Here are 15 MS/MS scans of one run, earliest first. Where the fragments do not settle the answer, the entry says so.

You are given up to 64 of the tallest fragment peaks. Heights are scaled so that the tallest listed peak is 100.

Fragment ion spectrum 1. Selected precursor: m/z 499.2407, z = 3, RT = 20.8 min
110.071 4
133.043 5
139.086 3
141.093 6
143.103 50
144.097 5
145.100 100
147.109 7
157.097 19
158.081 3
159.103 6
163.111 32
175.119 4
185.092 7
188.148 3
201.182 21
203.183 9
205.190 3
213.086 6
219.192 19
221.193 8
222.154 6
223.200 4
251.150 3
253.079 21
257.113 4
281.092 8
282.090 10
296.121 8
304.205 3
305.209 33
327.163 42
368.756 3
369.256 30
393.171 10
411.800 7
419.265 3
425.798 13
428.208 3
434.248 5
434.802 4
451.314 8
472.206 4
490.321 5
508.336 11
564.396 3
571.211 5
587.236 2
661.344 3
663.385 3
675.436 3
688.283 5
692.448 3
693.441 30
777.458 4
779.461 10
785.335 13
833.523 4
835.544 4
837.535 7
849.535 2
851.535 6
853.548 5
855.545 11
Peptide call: HLC(cam)C(cam)LSGC(cam)GK(itraq8)
How sure: 50%
Alternative assignments: something unlisted (50%)
Assignments: 110.07 -> imm(H) | 133.04 -> imm(C(cam)) | 251.15 -> b_2 | 393.17 -> b_3-H2O | 451.31 -> y_1 | 508.34 -> y_2 | 571.21 -> b_4

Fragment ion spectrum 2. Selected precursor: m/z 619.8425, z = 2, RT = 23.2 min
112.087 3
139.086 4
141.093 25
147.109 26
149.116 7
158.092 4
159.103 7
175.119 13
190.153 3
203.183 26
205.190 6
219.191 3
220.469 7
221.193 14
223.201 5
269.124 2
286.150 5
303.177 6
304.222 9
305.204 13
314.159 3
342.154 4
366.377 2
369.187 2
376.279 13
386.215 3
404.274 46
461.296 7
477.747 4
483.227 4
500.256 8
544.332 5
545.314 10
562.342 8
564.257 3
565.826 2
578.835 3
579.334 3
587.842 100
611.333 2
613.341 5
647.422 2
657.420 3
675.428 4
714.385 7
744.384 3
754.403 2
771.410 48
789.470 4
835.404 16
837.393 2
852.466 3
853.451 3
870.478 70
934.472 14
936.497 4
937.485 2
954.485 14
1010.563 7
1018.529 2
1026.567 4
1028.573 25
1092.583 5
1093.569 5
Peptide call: (itraq8)-VGTIGGM(ox)QR
How sure: 99%
Alternative assignments: n/a
Assignments: 112.09 -> imm(R-NH3) | 158.09 -> y_1-NH3 | 175.12 -> y_1 | 286.15 -> y_2-NH3 | 303.18 -> y_2 | 376.28 -> a_1 | 404.27 -> b_1 | 461.30 -> b_2 | 500.26 -> y_5-CH4SO | 544.33 -> b_3-H2O | 562.34 -> b_3 | 564.26 -> y_5 | 587.84 -> precursor-CH4SO 2+ | 611.33 -> precursor-NH3 2+ | 657.42 -> b_4-H2O | 675.43 -> b_4 | 714.39 -> y_7-CH4SO | 789.47 -> b_6 | 835.40 -> y_8 | 936.50 -> b_7

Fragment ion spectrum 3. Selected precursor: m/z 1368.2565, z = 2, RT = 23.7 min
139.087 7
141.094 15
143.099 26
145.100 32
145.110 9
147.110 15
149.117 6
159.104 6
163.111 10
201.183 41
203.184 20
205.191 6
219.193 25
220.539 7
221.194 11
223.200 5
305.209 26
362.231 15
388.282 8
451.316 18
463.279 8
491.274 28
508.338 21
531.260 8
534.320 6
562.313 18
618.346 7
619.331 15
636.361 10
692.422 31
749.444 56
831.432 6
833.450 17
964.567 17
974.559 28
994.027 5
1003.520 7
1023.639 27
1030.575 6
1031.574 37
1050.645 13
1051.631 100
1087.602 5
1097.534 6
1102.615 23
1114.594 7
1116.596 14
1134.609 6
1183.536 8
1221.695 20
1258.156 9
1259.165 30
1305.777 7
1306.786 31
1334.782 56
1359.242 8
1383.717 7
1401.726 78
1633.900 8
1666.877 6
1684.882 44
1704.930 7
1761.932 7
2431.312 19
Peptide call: (itraq8)-GEAGK(itraq8)P(ox)GIP(ox)GEAGPQGPSGK(itraq8)
How sure: 75%
Alternative assignments: something unlisted (25%)
Assignments: 305.21 -> cleaved tag | 362.23 -> b_1 | 451.32 -> y_1 | 463.28 -> a_2 | 491.27 -> b_2 | 508.34 -> y_2 | 534.32 -> a_3 | 562.31 -> b_3 | 619.33 -> b_4 | 692.42 -> y_4 | 749.44 -> y_5 | 974.56 -> y_7 | 994.03 -> b_15 2+ | 1023.64 -> a_5 | 1031.57 -> y_8 | 1051.63 -> b_5 | 1087.60 -> y_17 2+ | 1102.62 -> y_9 | 1114.59 -> b_18 2+ | 1221.70 -> b_7 | 1306.79 -> a_8 | 1334.78 -> b_8 | 1359.24 -> precursor-H2O 2+ | 1383.72 -> y_12-H2O | 1401.73 -> y_12 | 1633.90 -> b_11 | 1666.88 -> y_15-H2O | 1684.88 -> y_15 | 1704.93 -> b_12 | 1761.93 -> b_13

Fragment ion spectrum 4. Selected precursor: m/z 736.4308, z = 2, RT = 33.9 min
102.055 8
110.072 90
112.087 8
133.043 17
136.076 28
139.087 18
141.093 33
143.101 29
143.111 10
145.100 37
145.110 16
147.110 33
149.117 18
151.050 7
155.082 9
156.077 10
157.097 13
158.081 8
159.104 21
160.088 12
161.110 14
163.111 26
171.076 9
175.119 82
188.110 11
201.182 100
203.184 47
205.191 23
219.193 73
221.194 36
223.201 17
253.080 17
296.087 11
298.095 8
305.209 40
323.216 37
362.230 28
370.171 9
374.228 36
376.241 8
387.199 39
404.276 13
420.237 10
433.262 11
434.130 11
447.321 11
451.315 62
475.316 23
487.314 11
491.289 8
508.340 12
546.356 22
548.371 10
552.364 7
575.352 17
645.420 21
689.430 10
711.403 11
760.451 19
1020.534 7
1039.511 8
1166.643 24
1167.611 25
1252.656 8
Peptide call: (itraq8)-GLAVDMEK(itraq8) selected as M+1
How sure: 75%
Alternative assignments: something unlisted (25%)
Assignments: 102.06 -> imm(E) | 362.23 -> b_1 | 447.32 -> a_2 | 451.32 -> y_1 | 475.32 -> b_2 | 546.36 -> b_3 | 645.42 -> b_4 | 711.40 -> y_3 | 760.45 -> b_5 | 1020.53 -> b_7

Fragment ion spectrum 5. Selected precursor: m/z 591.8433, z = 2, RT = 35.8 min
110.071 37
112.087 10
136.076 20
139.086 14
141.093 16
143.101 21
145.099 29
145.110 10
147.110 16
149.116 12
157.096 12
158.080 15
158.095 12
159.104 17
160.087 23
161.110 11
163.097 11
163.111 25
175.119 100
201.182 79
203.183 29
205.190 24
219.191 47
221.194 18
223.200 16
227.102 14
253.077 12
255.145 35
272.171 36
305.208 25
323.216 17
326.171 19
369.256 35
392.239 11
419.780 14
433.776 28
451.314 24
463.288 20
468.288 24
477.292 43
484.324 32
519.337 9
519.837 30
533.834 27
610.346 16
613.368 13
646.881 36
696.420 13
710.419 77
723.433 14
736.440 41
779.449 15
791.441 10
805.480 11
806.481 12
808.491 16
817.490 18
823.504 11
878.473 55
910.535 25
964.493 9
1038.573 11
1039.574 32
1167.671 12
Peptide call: (itraq8)-SAFLVADR
How sure: 60%
Alternative assignments: something unlisted (40%)
Assignments: 112.09 -> imm(R-NH3) | 158.10 -> y_1-NH3 | 175.12 -> y_1 | 392.24 -> b_1 | 463.29 -> b_2 | 610.35 -> b_3 | 723.43 -> b_4 | 791.44 -> y_7

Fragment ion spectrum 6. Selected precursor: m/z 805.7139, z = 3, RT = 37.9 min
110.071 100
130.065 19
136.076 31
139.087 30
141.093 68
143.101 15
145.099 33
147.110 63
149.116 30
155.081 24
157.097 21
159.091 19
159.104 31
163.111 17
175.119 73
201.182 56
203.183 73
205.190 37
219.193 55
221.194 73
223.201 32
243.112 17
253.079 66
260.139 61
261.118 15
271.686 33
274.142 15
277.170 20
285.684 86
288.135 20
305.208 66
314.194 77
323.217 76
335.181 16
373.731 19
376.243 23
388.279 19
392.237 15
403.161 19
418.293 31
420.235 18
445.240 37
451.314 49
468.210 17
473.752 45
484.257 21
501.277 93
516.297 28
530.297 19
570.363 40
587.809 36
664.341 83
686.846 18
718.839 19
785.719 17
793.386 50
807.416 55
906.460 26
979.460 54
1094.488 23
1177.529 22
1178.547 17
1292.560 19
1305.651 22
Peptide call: K(itraq8)HGFDGLDM(ox)DWEYPTQR
How sure: 65%
Alternative assignments: (itraq8)-KHGFDGLDM(ox)DWEYPTQR (35%)
Localization is not certain.
Assignments, assuming the first: 110.07 -> imm(H) | 136.08 -> imm(Y) | 159.09 -> imm(W) | 175.12 -> y_1 | 277.17 -> b_2-NH3 2+ | 285.68 -> b_2 2+ | 314.19 -> b_3 2+ | 445.24 -> b_5 2+ | 473.75 -> b_6 2+ | 484.26 -> y_4-NH3 | 501.28 -> y_4 | 530.30 -> b_7 2+ | 570.36 -> b_2 | 587.81 -> b_8 2+ | 664.34 -> y_5 | 718.84 -> b_10 2+ | 793.39 -> y_6 | 979.46 -> y_7 | 1094.49 -> y_8 | 1177.53 -> y_9-CH4SO

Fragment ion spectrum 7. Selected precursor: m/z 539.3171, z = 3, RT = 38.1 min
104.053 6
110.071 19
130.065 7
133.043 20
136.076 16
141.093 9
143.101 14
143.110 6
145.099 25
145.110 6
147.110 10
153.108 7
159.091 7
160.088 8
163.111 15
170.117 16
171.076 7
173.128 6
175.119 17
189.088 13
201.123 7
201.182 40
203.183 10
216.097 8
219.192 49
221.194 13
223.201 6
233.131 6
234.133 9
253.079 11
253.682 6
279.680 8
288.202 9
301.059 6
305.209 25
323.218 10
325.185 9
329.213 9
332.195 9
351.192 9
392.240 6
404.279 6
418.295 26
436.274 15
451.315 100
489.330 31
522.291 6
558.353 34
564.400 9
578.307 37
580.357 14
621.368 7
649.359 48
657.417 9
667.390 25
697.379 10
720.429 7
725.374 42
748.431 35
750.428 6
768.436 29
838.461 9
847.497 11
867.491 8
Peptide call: (itraq8)-LAC(cam)VVTSEK(itraq8) selected as M+1
How sure: 99%
Alternative assignments: n/a
Assignments: 133.04 -> imm(C(cam)) | 305.21 -> cleaved tag | 418.30 -> b_1 | 451.32 -> y_1 | 489.33 -> b_2 | 580.36 -> y_2 | 621.37 -> a_3 | 649.36 -> b_3 | 667.39 -> y_3 | 748.43 -> b_4 | 750.43 -> y_4-H2O | 768.44 -> y_4 | 847.50 -> b_5

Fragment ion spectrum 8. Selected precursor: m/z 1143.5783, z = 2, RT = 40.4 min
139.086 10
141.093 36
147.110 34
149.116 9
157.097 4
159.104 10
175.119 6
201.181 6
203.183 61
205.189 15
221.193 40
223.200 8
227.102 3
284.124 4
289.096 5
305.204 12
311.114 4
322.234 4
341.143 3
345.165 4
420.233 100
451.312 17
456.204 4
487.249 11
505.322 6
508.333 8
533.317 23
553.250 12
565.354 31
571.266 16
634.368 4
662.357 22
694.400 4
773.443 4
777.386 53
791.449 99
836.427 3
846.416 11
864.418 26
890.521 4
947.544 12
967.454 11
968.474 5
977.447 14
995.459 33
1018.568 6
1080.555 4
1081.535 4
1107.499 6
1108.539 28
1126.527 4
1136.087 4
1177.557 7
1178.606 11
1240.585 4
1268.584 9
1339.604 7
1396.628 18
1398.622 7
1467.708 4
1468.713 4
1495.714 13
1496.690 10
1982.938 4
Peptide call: (itraq8)-DIEDSMIC(cam)AGVPEGGK(itraq8)
How sure: 99%
Alternative assignments: n/a
Assignments: 157.10 -> GV internal | 227.10 -> PE internal | 289.10 -> C(cam)AG internal | 341.14 -> PEGG internal | 420.23 -> b_1 | 451.31 -> y_1 | 505.32 -> a_2 | 508.33 -> y_2 | 533.32 -> b_2 | 565.35 -> y_3 | 634.37 -> a_3 | 662.36 -> b_3 | 694.40 -> y_4 | 773.44 -> y_5-H2O | 777.39 -> b_4 | 791.45 -> y_5 | 836.43 -> a_5 | 846.42 -> b_5-H2O | 864.42 -> b_5 | 890.52 -> y_6 | 947.54 -> y_7 | 977.45 -> b_6-H2O | 995.46 -> b_6 | 1018.57 -> y_8 | 1108.54 -> b_7 | 1178.61 -> y_9 | 1268.58 -> b_8 | 1339.60 -> b_9 | 1396.63 -> b_10 | 1467.71 -> a_11 | 1468.71 -> a_11 isotope | 1495.71 -> b_11

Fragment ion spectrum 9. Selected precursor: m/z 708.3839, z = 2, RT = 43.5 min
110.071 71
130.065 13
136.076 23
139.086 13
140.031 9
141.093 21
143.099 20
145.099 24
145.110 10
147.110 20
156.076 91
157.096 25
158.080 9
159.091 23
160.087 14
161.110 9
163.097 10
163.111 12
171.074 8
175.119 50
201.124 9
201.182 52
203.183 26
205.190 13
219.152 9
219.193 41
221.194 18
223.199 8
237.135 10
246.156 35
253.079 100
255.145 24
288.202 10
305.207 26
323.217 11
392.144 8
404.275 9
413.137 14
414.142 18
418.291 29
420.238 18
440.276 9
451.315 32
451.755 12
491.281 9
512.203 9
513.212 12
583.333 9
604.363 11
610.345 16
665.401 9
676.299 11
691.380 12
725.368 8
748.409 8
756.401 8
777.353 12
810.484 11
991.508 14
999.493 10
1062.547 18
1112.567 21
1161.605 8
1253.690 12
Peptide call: (itraq8)-DALSGWGAVVH
How sure: 99%
Alternative assignments: n/a
Assignments: 110.07 -> imm(H) | 156.08 -> y_1 | 159.09 -> imm(W) | 237.14 -> y_2-H2O | 255.15 -> y_2 | 420.24 -> b_1 | 491.28 -> b_2 | 604.36 -> b_3 | 691.38 -> b_4 | 725.37 -> y_7 | 748.41 -> b_5 | 991.51 -> b_7 | 1062.55 -> b_8 | 1161.61 -> b_9

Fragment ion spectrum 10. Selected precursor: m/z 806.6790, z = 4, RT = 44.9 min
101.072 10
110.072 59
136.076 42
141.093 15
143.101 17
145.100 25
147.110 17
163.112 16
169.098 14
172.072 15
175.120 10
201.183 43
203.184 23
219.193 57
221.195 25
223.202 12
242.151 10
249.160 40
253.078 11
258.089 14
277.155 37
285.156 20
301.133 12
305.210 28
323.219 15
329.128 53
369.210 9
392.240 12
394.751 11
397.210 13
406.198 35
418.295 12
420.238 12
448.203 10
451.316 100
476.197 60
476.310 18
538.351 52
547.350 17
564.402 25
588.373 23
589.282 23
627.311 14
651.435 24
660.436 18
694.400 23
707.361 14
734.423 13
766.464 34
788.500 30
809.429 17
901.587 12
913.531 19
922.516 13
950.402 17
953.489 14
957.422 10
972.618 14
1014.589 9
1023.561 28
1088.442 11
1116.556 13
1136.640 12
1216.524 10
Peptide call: (itraq8)-DYLQEYHVN(deam)LGQNEITADHIIK(itraq8) selected as M+1
How sure: 20%
Alternative assignments: (itraq8)-DYLQEYHVNLGQNEITADHIIK(itraq8) selected as M+2 (20%); (itraq8)-DYLQEYHVNLGQN(deam)EITADHIIK(itraq8) selected as M+1 (15%); something unlisted (45%)
Deamidation and a 13C precursor both add about 1 Da.
Assignments, assuming the first: 101.07 -> imm(Q) | 110.07 -> imm(H) | 136.08 -> imm(Y) | 392.24 -> a_1 | 420.24 -> b_1 | 451.32 -> y_1 | 564.40 -> y_2 | 627.31 -> b_7 2+ | 953.49 -> b_5 | 1116.56 -> b_6

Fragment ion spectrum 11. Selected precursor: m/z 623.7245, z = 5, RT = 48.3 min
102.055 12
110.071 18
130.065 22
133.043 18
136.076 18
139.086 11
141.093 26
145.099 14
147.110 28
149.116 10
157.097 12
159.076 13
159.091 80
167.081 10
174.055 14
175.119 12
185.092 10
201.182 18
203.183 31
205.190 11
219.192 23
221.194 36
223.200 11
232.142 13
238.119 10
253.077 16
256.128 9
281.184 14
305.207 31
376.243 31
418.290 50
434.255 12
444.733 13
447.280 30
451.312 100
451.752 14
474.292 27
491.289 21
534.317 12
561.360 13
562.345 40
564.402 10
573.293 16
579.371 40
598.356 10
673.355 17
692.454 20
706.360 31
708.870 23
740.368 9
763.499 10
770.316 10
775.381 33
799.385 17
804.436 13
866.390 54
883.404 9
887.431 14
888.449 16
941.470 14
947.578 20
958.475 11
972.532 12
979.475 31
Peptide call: (itraq8)-AASGDC(cam)IVSGWGALTEGGSSPSALQK(itraq8)
How sure: 90%
Alternative assignments: n/a
Assignments: 102.06 -> imm(E) | 133.04 -> imm(C(cam)) | 159.09 -> imm(W) | 238.12 -> PSA-H2O internal | 256.13 -> PSA internal | 305.21 -> cleaved tag | 376.24 -> b_1 | 447.28 -> b_2 | 451.31 -> y_1 | 474.29 -> y_6 2+ | 534.32 -> b_3 | 561.36 -> y_2-H2O | 562.35 -> y_2-NH3 | 579.37 -> y_2 | 692.45 -> y_3 | 706.36 -> b_5 | 763.50 -> y_4 | 866.39 -> b_6 | 947.58 -> y_6 | 979.48 -> b_7

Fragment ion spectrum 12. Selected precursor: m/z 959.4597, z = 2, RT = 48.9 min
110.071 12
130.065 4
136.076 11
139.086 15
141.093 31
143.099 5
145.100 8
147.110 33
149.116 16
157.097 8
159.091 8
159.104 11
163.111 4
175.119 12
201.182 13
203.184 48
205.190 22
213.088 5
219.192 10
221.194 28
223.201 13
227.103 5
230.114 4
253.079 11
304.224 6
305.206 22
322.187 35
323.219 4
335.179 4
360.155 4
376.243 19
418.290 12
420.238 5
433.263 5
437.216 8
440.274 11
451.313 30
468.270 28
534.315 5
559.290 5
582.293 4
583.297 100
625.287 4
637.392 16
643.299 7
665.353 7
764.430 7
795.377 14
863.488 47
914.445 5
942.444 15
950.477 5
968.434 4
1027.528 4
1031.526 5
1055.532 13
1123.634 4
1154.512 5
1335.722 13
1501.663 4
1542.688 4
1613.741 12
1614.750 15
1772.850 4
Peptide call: (itraq8)-AGTMVWSVETDDFR
How sure: 90%
Alternative assignments: n/a
Assignments: 159.09 -> imm(W) | 175.12 -> y_1 | 322.19 -> y_2 | 376.24 -> b_1 | 433.26 -> b_2 | 437.22 -> y_3 | 534.32 -> b_3 | 665.35 -> b_4 | 764.43 -> b_5 | 950.48 -> precursor-H2O 2+ | 968.43 -> y_8 | 1154.51 -> y_9 | 1542.69 -> y_13

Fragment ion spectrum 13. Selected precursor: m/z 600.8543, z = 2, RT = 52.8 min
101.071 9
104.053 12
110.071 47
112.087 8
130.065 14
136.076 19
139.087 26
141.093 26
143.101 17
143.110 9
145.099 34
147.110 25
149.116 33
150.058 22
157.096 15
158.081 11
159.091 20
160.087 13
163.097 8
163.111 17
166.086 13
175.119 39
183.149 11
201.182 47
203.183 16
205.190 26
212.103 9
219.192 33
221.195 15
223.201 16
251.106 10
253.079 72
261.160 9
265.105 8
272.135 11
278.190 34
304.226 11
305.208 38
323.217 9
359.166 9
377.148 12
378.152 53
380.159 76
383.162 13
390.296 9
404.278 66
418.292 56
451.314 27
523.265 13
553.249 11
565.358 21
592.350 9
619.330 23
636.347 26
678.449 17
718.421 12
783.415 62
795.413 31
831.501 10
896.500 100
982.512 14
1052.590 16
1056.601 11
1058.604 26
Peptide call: (itraq8)-LFLFSNR
How sure: 90%
Alternative assignments: n/a
Assignments: 112.09 -> imm(R-NH3) | 175.12 -> y_1 | 272.14 -> y_2-NH3 | 359.17 -> y_3-NH3 | 418.29 -> b_1 | 523.27 -> y_4 | 565.36 -> b_2 | 592.35 -> precursor-NH3 2+ | 636.35 -> y_5 | 678.45 -> b_3 | 783.42 -> y_6

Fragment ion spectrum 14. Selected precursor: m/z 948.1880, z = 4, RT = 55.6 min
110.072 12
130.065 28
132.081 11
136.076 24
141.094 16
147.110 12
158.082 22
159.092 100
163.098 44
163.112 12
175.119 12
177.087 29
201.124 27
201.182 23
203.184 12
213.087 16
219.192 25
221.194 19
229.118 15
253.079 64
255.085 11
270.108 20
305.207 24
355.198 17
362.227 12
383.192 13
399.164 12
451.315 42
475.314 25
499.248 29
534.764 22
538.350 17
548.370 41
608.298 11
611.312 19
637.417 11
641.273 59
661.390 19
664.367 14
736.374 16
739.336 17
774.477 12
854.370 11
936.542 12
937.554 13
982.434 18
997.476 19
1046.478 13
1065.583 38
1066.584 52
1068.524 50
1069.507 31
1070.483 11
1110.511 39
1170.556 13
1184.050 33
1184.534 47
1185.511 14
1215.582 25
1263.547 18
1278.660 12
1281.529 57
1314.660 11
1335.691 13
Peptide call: (itraq8)-TDTNFGGAFVVDSIM(ox)NFNQEPN(deam)SQDSSENFR selected as M+1
How sure: 80%
Alternative assignments: (itraq8)-TDTNFGGAFVVDSIM(ox)NFNQEPNSQ(deam)DSSENFR selected as M+1 (10%)
Assignments, assuming the first: 175.12 -> y_1 | 641.27 -> y_11 2+ | 736.37 -> b_4 | 739.34 -> y_6 | 854.37 -> y_7 | 982.43 -> y_8 | 997.48 -> b_7 | 1068.52 -> b_8 | 1215.58 -> b_9 | 1263.55 -> y_11-H2O | 1281.53 -> y_11 | 1314.66 -> b_10

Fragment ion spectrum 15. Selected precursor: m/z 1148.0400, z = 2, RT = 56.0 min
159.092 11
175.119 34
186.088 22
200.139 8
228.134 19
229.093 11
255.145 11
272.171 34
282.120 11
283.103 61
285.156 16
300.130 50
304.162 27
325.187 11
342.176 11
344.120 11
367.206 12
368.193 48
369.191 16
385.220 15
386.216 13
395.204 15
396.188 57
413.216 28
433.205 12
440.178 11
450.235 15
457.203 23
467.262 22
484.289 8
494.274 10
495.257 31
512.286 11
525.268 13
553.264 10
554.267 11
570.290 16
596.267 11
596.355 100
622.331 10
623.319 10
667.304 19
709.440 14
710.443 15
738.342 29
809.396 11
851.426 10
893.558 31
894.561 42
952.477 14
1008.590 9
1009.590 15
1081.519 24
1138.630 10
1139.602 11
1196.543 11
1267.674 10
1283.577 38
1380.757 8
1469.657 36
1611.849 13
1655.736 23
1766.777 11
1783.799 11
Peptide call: QGNLVQWWSDETIAAYEER
How sure: 99%
Alternative assignments: n/a
Assignments: 159.09 -> imm(W) | 175.12 -> y_1 | 186.09 -> b_2 | 200.14 -> NL-CO internal | 228.13 -> NL internal | 282.12 -> b_3-H2O | 283.10 -> b_3-NH3 | 285.16 -> GNL internal | 300.13 -> b_3 | 304.16 -> y_2 | 385.22 -> a_4 | 395.20 -> b_4-H2O | 396.19 -> b_4-NH3 | 413.22 -> b_4 | 433.21 -> y_3 | 484.29 -> a_5 | 494.27 -> b_5-H2O | 495.26 -> b_5-NH3 | 512.29 -> b_5 | 596.27 -> y_4 | 622.33 -> b_6-H2O | 623.32 -> b_6-NH3 | 667.30 -> y_5 | 738.34 -> y_6 | 809.40 -> b_7-NH3 | 851.43 -> y_7 | 952.48 -> y_8 | 1081.52 -> y_9 | 1196.54 -> y_10 | 1283.58 -> y_11 | 1469.66 -> y_12 | 1655.74 -> y_13 | 1766.78 -> y_14-NH3 | 1783.80 -> y_14

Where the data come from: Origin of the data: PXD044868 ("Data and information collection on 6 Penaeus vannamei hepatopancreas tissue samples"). The sample material stems from Penaeus vannamei. The sample: material: hepatopancreas; treatment: white spot syndrome virus infection; time: 12 h post infection. The enzyme used for digestion was trypsin. Instrument for these spectra: Q Exactive HF.